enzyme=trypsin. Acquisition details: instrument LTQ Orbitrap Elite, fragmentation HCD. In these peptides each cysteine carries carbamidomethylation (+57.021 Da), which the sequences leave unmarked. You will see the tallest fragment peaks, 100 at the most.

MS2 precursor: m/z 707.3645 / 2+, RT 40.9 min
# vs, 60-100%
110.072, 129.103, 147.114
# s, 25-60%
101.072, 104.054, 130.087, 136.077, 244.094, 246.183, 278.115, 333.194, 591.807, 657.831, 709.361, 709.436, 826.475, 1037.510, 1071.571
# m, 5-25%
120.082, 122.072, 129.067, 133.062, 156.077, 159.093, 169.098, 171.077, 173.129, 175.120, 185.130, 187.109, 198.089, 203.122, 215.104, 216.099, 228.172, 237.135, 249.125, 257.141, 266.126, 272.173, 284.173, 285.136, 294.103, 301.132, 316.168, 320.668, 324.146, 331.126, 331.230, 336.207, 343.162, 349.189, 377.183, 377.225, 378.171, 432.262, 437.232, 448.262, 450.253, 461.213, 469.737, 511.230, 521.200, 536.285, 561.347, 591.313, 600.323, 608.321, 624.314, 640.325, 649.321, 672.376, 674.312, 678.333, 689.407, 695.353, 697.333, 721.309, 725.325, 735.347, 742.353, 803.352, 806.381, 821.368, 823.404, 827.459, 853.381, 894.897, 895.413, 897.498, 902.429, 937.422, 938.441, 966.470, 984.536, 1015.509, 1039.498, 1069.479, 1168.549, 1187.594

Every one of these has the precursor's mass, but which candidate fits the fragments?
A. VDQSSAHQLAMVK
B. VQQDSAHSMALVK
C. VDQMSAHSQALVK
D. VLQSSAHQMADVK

A: VDQSSAHQLAMVK. Matched b and y ion counts: 20 for A, 6 for B, 9 for C and 4 for D.

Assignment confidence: 99%
Fragment annotation: y(1) (147.114) | y(2) (246.183) | y(3) (377.225) | y(4) (448.262) | y(5) (561.347) | y(6) (689.407) | y(7) (826.475) | y(8) (897.498) | y(9) (984.536) | y(10) (1071.571) | y(10)^2+ (536.285) | y(11)^2+ (600.323) | y(12)^2+ (657.831) | b(2) (215.104) | b(3) (343.162) | b(7) (725.325) | b(8) (853.381) | b(9) (966.470) | b(10) (1037.510) | b(11) (1168.549) | y(1)-H2O (129.103) | y(1)-NH3 (130.087) | y(2)-H2O (228.172) | y(6)-NH3 (672.376) | y(11)-H2O^2+ (591.313) | y(11)-NH3^2+ (591.807) | y(12)-NH3^2+ (649.321) | a(2) (187.109) | a(7) (697.333) | int(LA) (185.130) | int(QS-H2O) (198.089) | int(QS) (216.099) | int(DQ) (244.094) | int(HQ) (266.126) | int(LAM) (316.168) | int(DQS) (331.126) | Q immonium (101.072) | M immonium (104.054) | H immonium (110.072)